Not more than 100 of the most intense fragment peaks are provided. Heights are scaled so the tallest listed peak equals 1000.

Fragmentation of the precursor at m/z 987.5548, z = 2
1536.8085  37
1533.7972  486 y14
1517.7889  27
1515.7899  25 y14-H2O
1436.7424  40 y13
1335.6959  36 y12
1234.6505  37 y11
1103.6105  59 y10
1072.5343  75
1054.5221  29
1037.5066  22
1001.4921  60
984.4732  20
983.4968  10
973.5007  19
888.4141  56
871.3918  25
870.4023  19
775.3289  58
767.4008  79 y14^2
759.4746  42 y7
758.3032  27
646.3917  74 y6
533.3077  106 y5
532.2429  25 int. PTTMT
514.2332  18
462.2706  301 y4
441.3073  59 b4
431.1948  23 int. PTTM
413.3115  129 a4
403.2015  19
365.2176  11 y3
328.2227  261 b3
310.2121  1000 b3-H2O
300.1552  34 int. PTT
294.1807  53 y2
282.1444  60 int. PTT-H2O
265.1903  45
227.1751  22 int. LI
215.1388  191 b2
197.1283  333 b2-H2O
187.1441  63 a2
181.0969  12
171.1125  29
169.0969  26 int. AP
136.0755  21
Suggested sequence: ITLIPTTMTNELLAPAFK
Confidence: near certain
Modifications: none | Formula: C91H152N20O26S | Theoretical neutral mass: 1973.0907 Da | Error: +2.2 ppm | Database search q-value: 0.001 | Precursor neutral mass: 1973.095 Da | Specificity: one end was not made by the enzyme

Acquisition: The proteins underwent trypsin digestion. The mass spectrometer was Q Exactive HF.